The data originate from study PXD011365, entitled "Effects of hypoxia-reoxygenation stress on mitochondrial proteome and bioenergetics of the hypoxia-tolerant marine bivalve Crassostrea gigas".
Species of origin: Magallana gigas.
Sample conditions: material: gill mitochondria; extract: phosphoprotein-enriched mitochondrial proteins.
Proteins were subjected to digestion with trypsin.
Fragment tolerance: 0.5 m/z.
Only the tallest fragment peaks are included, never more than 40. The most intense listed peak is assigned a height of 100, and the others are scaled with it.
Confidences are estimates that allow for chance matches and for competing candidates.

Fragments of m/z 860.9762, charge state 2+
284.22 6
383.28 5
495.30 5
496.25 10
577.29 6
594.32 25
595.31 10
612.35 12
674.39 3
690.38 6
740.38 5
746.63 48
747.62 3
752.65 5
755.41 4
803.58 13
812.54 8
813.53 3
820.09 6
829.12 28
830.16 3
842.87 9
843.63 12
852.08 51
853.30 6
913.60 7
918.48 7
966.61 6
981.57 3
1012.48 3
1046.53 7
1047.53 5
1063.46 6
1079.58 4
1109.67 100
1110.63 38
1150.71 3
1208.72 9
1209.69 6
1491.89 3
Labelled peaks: b5-H2O at 495.30; b5-NH3 at 496.25; b6-H2O at 594.32; b6 at 612.35; y14 2+ at 746.63; y7 at 812.54; y7 M+1 at 813.53; p-H2O 2+ at 852.08; y8 at 913.60; y10 at 1109.67; y10 M+1 at 1110.63; y11 at 1208.72; y11 M+1 at 1209.69; y14 at 1491.89
Leading candidate: QTPADVPVTPIQVDIK (90%)
Chemical formula: C77H129N19O25
Theoretical neutral mass: 1719.9407 Da
Error: -1.7 ppm
Share of listed intensity explained: 65%
Protein match: Fermitin family-like protein 2 (CGI_10011808, K1QAR9)
Precursor neutral mass: 1719.938 Da